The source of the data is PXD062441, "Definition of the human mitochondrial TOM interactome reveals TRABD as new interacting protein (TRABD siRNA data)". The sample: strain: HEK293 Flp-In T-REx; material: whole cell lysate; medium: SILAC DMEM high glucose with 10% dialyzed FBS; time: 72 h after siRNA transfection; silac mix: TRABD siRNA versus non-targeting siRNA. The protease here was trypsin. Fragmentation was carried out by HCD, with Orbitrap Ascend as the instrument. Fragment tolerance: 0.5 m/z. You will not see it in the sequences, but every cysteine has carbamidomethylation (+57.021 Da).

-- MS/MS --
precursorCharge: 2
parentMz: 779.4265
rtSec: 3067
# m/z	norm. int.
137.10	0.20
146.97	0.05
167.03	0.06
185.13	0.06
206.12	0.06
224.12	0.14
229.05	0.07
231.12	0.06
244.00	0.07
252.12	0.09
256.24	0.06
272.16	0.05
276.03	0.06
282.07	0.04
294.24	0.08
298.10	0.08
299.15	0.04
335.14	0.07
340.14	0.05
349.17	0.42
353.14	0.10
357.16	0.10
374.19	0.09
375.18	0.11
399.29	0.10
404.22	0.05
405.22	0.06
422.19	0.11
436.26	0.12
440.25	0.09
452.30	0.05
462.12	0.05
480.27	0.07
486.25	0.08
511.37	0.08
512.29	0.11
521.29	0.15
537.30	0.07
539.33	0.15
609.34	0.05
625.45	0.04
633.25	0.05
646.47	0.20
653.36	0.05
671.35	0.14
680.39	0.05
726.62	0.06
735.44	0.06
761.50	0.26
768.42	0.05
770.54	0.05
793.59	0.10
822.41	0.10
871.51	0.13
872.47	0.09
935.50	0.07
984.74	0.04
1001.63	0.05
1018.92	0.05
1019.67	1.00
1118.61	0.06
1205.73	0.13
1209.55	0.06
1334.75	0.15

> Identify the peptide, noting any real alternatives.
SK(+8.01)ESVPEFPLSPPK(+8.01)
Confidence in the match: confident

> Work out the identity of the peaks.
1019.67 [y9]; 349.17 [y3]; 137.10 [y1-18]; 646.47 [y6]; 521.29 [b5-18]; 539.33 [b5]; 1334.75 [y12]; 224.12 [b2]; 1205.73 [y11]; 436.26 [y4]; 422.19 [b4-18]; 793.59 [y7]; 353.14 [b3]; 440.25 [b4]; 252.12 [y2]; 511.37 [a5]; 335.14 [b3-18]; 1209.55 [b11]; 1118.61 [y10]; 206.12 [b2-18]; 770.54 [parent-18^2+]; 1001.63 [y9-18]